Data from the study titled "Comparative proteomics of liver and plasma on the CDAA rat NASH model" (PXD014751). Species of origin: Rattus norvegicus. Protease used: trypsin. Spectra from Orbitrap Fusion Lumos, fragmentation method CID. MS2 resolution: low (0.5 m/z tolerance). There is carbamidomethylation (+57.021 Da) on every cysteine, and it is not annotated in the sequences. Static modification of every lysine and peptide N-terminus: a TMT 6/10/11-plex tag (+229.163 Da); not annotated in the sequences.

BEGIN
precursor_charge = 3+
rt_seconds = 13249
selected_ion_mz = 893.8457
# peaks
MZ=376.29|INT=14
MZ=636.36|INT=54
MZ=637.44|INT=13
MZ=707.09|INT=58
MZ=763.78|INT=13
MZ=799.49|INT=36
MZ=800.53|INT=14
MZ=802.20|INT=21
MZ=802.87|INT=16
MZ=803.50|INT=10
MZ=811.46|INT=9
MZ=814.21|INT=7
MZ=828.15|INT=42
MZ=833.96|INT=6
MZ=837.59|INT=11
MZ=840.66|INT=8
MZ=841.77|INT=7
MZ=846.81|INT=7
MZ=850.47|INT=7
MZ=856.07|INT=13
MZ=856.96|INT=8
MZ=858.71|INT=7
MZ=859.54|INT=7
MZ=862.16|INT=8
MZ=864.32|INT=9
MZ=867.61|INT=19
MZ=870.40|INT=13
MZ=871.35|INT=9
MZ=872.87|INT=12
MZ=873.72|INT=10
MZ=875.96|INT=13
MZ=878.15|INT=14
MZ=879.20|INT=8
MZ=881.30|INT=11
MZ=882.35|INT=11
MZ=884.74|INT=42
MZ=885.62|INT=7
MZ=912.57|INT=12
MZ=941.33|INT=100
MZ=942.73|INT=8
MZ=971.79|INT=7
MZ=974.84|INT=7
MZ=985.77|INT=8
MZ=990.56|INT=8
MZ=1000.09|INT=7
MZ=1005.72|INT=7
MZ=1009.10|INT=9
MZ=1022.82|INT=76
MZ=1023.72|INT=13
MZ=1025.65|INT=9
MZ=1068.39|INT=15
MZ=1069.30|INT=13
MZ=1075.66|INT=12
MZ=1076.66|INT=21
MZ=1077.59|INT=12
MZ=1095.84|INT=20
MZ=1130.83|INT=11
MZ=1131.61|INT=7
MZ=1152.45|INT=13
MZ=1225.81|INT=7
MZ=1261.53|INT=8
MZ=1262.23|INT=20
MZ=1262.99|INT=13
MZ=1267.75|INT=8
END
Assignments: 376.29 is y1 +K, 636.36 is y3 +PY, 799.49 is y4 +Y, 912.57 is y5 +L, 1025.65 is y6 +L, 1267.75 is y8 +IE, 870.40 is y10++ +KD, 985.77 is y12++ +TE, 1095.84 is y14++ +GY, 811.46 is b5, 707.09 is b8++ +EKD, 763.78 is b9++ +I, 828.15 is b10++ +E, 884.74 is b11++ +L, 941.33 is b12++ +L, 1022.82 is b13++ +Y, 1152.45 is y15++ or b15++, 637.44 is y3 M+1, 800.53 is y4 M+1
Top candidate: FLGYTEKDIELLYPYK
Chance of being right: 99%
Other candidates: nothing close
Mods: only the fixed ones
Error: -1.0 ppm
Share of listed intensity explained: 54%
Backbone bonds with an ion: 11 of 15
Protein's organism: Rattus norvegicus
Residues whose order the peaks leave open: F1-L2, G3-Y4, K7-D8, P14-Y15